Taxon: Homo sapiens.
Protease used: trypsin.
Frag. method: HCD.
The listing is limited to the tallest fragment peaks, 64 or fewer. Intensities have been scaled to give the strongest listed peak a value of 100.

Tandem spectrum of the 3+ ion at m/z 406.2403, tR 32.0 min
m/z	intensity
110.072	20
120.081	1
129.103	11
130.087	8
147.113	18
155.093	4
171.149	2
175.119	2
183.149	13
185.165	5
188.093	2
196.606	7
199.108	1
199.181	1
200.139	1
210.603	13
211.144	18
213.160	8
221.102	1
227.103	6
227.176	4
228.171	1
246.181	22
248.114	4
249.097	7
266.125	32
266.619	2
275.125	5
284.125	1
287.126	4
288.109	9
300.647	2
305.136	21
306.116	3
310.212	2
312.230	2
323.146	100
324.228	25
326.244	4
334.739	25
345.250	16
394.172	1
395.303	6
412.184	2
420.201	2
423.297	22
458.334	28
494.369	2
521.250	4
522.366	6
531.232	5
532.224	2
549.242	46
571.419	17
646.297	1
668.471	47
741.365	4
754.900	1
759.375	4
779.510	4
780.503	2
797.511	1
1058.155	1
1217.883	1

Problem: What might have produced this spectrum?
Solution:
#1 HQGPEPLLVVK (confidence 0.99)

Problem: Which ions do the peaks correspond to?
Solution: [(147.113, "y1+"), (246.181, "y2+"), (345.250, "y3+"), (458.334, "y4+"), (571.419, "y5+"), (668.471, "y6+"), (334.739, "y6++"), (797.511, "y7+"), (266.125, "b2+"), (323.146, "b3+"), (420.201, "b4+"), (210.603, "b4++"), (549.242, "b5+"), (275.125, "b5++"), (646.297, "b6+"), (759.375, "b7+"), (129.103, "y1-H2O+"), (130.087, "y1-NH3+"), (228.171, "y2-H2O+"), (779.510, "y7-H2O+"), (248.114, "b2-H2O+"), (249.097, "b2-NH3+"), (305.136, "b3-H2O+"), (306.116, "b3-NH3+"), (531.232, "b5-H2O+"), (741.365, "b7-H2O+"), (521.250, "a5+"), (183.149, "int. PL-CO"), (185.165, "int. LV-CO"), (199.108, "int. PE-CO"), (199.181, "int. LL-CO"), (211.144, "int. PL"), (213.160, "int. LV"), (227.103, "int. PE"), (227.176, "int. LL"), (284.125, "int. GPE"), (312.230, "int. LVV"), (324.228, "int. PLL"), (326.244, "int. LLV"), (412.184, "int. QGPE"), (423.297, "int. PLLV"), (522.366, "int. PLLVV"), (110.072, "H immonium")]

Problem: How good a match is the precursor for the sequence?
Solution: m/z (calc) = 406.2398; error = +1.2 ppm.

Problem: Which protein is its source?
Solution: Protein FAM90A1 (FAM90A1, Q86YD7), residues 217 to 227 (shared; other genes: 4).

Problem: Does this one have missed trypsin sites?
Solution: There are none.